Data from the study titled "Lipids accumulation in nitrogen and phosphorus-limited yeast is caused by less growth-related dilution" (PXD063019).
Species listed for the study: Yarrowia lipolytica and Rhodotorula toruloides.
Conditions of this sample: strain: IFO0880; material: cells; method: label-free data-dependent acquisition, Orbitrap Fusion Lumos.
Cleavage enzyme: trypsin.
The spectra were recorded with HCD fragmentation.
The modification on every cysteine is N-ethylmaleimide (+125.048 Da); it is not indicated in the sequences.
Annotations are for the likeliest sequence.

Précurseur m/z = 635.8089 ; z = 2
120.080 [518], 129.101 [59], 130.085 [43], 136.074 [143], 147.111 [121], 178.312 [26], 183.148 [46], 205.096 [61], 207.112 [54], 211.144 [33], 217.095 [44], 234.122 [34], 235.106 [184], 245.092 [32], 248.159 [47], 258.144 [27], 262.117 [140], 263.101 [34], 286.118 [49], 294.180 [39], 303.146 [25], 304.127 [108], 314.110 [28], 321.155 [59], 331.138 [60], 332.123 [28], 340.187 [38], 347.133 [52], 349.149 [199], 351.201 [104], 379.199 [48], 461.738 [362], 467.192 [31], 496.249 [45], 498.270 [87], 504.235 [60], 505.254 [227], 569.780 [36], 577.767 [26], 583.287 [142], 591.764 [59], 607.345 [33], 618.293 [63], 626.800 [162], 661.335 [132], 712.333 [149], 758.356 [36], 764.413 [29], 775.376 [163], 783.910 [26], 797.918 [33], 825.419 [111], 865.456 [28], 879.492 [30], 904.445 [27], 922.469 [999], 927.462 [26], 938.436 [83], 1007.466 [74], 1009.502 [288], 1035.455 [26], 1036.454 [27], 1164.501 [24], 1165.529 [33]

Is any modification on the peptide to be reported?
Modifications to report: none.

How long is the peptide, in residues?
Length: 12 residues.

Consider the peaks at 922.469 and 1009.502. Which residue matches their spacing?
Measured gap 87.033 versus residue mass 87.032: a match to serine (S).

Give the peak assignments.
147.111 -> y1 +K, 248.159 -> y2 +T, 379.199 -> y3 +M, 583.287 -> y5 +GF, 712.333 -> y6 +E, 825.419 -> y7 +L, 922.469 -> y8 +P, 461.738 -> y8++, 1009.502 -> y9 +S, 505.254 -> y9++, 262.117 -> b3 +GGF, 349.149 -> b4 +S, 129.101 -> y1-H2O, 130.085 -> y1-NH3, 904.445 -> y8-H2O, 496.249 -> y9-H2O++, 569.780 -> y10-H2O++, 331.138 -> b4-H2O, 234.122 -> a3, 321.155 -> a4, 626.800 -> prec-H2O++, 183.148 -> int(PL-CO), 205.096 -> int(GF), 207.112 -> int(FS-CO), 211.144 -> int(PL), 217.095 -> int(FS-H2O), 235.106 -> int(FS), 340.187 -> int(PLE), 120.080 -> Imm-F

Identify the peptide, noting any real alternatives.
GGFSPLEGFMTK
Probability correct: 99%

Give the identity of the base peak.
m/z 922.469 corresponds to y8, i.e. the last 8 residues (PLEGFMTK), charge 1+.